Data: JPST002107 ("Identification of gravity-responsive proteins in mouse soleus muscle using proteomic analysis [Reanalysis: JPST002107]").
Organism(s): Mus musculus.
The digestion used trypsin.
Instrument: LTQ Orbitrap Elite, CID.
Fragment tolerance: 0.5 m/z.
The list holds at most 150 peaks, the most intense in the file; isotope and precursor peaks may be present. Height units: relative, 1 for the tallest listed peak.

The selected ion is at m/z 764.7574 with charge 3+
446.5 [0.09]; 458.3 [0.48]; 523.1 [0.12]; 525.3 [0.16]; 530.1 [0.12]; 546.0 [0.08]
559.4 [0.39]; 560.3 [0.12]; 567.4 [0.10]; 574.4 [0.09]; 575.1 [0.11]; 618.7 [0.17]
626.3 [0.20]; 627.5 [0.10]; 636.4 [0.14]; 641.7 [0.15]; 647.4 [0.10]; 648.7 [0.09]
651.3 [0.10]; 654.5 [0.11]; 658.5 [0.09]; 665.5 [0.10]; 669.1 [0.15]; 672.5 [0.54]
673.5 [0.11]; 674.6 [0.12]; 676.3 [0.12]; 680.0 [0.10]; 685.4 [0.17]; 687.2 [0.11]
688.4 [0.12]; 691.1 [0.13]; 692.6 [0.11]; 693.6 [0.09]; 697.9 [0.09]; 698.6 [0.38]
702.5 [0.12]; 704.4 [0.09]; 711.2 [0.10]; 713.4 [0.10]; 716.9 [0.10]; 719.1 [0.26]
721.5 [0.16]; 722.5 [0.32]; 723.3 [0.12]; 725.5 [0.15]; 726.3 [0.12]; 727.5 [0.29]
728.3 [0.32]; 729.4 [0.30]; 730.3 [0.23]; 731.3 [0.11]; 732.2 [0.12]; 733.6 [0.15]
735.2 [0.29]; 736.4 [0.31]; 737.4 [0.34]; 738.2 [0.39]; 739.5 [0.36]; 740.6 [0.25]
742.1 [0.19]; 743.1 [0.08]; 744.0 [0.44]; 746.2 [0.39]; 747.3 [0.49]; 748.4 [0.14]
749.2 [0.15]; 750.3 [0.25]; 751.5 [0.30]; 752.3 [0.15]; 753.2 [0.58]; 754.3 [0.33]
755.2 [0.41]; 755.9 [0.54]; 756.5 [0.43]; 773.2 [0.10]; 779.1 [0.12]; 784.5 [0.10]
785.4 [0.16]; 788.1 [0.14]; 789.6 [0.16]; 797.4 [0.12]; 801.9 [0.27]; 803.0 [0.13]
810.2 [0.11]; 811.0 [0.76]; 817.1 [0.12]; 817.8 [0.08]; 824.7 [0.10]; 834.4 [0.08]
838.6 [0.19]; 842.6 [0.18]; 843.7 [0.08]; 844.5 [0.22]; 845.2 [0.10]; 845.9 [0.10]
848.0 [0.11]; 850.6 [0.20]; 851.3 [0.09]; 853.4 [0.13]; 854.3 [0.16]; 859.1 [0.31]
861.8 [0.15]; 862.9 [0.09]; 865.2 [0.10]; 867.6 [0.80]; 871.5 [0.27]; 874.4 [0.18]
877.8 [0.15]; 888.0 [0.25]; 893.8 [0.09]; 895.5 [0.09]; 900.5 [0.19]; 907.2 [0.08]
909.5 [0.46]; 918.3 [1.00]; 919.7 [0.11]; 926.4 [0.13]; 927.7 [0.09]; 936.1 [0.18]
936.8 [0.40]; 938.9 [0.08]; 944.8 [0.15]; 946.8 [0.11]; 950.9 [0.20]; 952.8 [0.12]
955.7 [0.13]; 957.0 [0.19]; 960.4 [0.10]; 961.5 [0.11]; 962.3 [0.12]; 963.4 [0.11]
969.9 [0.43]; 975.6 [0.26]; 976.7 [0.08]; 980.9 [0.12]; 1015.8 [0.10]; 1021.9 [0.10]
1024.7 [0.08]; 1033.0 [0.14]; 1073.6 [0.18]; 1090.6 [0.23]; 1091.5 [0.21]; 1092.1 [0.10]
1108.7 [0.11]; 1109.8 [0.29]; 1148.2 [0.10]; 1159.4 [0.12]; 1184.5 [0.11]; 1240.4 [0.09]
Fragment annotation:
458.3: y4
559.4: y5 +T
672.5: y6 +L
842.6: y8 +GL
874.4: b8
1108.7: b10 +FS
669.1: b12 2+ +ID
811.0: b15 2+ +NGL
867.6: b16 2+ +L
918.3: b17 2+ +T
1073.6: b20 2+ +PTL
560.3: y5 isotope
673.5: y6 isotope
843.7: y8 isotope
Best candidate: (cam)-GIAVHPELFSIDNGLLTPTLK
Chance of being right: 60%
Lower-ranked matches: GIAVH(cam)PELFSIDNGLLTPTLK, 10%